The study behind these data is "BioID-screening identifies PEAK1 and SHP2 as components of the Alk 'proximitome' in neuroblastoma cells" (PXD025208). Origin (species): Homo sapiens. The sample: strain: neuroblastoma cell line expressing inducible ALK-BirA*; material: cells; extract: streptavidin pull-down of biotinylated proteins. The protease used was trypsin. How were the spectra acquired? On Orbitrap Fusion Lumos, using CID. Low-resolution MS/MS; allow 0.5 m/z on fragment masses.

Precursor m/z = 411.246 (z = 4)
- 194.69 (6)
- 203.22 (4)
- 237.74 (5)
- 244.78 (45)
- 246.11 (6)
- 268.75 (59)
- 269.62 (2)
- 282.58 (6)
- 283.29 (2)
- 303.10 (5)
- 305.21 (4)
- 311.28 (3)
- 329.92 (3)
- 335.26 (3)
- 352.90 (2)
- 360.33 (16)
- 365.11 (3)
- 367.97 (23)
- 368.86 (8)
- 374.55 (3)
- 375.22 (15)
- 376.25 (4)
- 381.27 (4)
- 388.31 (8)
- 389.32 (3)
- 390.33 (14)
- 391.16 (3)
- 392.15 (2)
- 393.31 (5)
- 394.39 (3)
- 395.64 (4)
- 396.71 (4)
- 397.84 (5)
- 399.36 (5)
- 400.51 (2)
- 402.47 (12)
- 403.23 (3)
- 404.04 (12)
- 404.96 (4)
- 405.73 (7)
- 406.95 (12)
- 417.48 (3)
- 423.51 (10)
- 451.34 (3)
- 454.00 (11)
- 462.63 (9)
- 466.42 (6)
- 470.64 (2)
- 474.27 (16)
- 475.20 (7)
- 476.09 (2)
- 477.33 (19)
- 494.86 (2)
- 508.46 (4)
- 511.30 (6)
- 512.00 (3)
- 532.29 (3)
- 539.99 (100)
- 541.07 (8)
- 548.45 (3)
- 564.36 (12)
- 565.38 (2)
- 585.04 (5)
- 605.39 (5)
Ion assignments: 246.11: y2, 375.22: y3, 376.25: y3 isotope, 404.04: y8+++, 406.95: precursor-H2O++++, 423.51: b6+++, 454.00: y5++, 474.27: y4, 539.99: y7++, 564.36: b2, 565.38: b2 isotope
Match: K[TMTpro]MGDK[TMTpro]VEAR 90%
Mods: a TMTpro tag on K1 and a TMTpro tag on K5 | Chemical formula: C58[13C]14H126N16[15N]4O20S | Bond coverage: 6 of 8 | Residues whose order the peaks leave open: G3-D4, A8-R9